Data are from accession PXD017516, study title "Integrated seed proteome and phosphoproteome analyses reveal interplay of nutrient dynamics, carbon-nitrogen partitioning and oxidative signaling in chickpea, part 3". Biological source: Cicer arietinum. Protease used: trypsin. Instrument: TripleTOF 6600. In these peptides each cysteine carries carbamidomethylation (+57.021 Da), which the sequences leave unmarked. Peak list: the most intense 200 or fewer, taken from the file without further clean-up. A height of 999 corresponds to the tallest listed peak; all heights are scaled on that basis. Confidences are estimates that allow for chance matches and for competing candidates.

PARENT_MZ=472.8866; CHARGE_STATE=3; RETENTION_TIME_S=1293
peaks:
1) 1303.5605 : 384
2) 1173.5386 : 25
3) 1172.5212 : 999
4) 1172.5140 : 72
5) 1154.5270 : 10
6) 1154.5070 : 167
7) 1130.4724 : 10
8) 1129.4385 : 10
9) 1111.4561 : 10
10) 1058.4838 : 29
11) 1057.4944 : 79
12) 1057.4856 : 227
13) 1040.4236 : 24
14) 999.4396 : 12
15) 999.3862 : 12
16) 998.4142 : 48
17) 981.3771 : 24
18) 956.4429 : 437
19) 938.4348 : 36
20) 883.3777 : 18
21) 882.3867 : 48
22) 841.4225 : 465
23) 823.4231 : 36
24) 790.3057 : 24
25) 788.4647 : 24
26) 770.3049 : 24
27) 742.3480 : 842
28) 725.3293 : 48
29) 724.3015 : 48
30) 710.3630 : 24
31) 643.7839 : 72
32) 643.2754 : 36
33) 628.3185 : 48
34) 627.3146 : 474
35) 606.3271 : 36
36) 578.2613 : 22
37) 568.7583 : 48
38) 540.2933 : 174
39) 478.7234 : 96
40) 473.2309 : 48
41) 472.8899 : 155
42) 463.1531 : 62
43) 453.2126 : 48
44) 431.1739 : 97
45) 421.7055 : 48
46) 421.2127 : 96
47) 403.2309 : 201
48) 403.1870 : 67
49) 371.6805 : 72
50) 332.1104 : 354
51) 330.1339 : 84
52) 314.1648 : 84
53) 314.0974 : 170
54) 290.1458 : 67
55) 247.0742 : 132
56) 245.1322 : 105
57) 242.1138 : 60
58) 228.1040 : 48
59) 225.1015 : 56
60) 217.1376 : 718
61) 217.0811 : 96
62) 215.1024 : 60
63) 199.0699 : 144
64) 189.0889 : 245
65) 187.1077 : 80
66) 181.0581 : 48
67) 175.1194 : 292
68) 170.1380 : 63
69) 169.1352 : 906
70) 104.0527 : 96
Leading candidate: LMDTDVDSHIDR
Estimated confidence: 0.99
PTMs: none
Elemental formula: C57H93N17O23S
Calculated monoisotopic mass: 1415.6351 Da
Matched intensity: 70%
Cleavages seen: 11 of 11
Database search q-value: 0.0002
From protein: Uncharacterized protein LOC101495970 (LOC101495970, A0A1S2Z6C2)
Location: 85-96
Measured neutral mass: 1415.638 Da
Assignments:
104.0527,immonium M
175.1194,y(1)
187.1077,internal DV-CO
189.0889,internal DT-CO
199.0699,internal DT-H2O
215.1024,internal DV
217.0811,internal DT
217.1376,a(2)
245.1322,b(2)
247.0742,internal MD
290.1458,y(2)
314.0974,internal DTD-H2O
314.1648,y(5)++
332.1104,internal DTD
371.6805,y(6)++
403.2309,y(3)
421.2127,y(7)++
453.2126,internal DSHI
463.1531,internal MDTD
472.8899,prec+++
478.7234,y(8)++
540.2933,y(4)
643.2754,y(11)-H2O++
725.3293,y(6)-NH3
742.3480,y(6)
841.4225,y(7)
938.4348,y(8)-H2O
956.4429,y(8)
1057.4944,y(9)
1154.5070,y(10)-H2O
1172.5212,y(10)
1303.5605,y(11)